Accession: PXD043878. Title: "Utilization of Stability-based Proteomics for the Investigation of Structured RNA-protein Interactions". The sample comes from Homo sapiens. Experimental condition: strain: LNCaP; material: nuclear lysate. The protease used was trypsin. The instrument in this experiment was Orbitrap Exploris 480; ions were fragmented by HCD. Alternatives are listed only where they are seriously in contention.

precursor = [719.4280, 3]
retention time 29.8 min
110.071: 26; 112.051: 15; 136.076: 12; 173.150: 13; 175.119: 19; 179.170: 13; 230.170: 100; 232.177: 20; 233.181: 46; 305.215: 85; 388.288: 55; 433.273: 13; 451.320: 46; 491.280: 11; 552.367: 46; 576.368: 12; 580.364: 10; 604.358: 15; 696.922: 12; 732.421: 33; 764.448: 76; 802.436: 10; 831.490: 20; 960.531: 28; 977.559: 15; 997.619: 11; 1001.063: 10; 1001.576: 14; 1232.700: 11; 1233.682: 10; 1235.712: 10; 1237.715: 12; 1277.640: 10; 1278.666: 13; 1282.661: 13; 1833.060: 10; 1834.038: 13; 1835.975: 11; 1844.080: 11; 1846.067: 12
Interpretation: (+42.01)-AGEK(+304.21)VEK(+304.21)PDTK(+304.21)
Confidence: very strong
Theoretical neutral mass: 2155.2670 Da
Precursor mass error: -2.2 ppm
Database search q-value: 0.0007
Protein: Large ribosomal subunit protein eL6 (RPL6, Q02878)
Location: 2-12
Measured neutral mass: 2155.262 Da
Residues whose order the peaks leave open: A1-K4, P8-D9
Explained peaks: 451.320: y1; 552.367: y2; 764.448: y4; 732.421: b4; 831.490: b5; 960.531: b6; 696.922: b7 2+; 305.215: intact tag